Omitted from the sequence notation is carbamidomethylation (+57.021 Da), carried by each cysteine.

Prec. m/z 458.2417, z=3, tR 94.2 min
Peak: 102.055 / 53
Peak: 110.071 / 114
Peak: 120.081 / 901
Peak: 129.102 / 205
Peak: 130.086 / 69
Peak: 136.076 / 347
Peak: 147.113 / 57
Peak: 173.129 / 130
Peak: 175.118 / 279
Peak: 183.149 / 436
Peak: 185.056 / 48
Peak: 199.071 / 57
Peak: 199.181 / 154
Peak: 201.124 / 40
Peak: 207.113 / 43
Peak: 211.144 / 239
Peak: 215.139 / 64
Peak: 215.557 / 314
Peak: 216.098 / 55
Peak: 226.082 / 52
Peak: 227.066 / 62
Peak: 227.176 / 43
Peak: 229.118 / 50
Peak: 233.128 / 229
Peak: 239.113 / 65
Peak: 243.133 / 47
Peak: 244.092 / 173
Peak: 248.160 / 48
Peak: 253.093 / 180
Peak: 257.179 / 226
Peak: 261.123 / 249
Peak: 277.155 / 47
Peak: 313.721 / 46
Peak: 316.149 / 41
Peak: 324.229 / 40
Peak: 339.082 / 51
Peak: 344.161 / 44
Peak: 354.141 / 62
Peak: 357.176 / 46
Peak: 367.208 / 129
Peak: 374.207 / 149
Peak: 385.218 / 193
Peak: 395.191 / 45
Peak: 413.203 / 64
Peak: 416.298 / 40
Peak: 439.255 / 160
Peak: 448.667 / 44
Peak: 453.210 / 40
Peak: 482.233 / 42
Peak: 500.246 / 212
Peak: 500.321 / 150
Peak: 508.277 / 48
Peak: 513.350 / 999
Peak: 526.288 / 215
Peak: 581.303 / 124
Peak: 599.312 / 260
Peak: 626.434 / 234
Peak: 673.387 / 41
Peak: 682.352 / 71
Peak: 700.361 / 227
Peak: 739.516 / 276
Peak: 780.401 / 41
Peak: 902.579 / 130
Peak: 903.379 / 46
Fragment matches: [(110.071, "immonium H"), (120.081, "immonium F"), (129.102, "y1-H2O"), (130.086, "y1-NH3"), (147.113, "y1"), (183.149, "a2"), (211.144, "b2"), (248.160, "y2"), (316.149, "int LDS"), (324.229, "b3"), (354.141, "int DHT"), (367.208, "y3-H2O"), (385.218, "y3"), (439.255, "b4"), (453.210, "int TVDH"), (482.233, "y4-H2O"), (500.246, "y4"), (508.277, "b5-H2O"), (526.288, "b5"), (581.303, "y5-H2O"), (599.312, "y5"), (682.352, "y6-H2O"), (700.361, "y6")]
Proposed peptide: PLLDSFTVDHTK, 0.99
Modifications: none; Elemental formula: C62H97N15O20; Precursor error: -0.1 ppm; Share of listed intensity explained: 42%; Cleavages seen: 10 of 11; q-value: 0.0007

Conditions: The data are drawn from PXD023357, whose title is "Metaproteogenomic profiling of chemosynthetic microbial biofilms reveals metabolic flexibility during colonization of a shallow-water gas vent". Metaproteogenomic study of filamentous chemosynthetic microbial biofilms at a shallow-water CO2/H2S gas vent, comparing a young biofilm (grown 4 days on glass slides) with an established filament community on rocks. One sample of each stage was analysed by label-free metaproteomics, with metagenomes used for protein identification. Sample details: organism: microbial mat metagenome (Epsilon- and Gammaproteobacteria); material: filamentous microbial biofilm; setting: shallow-water marine gas vent, about 3 m depth; extract: total protein, Laemmli buffer and urea, in-gel trypsin digest; method: label-free nanoLC-MS/MS, C18, Q Exactive HF, data-dependent acquisition. Protease for the digest: trypsin.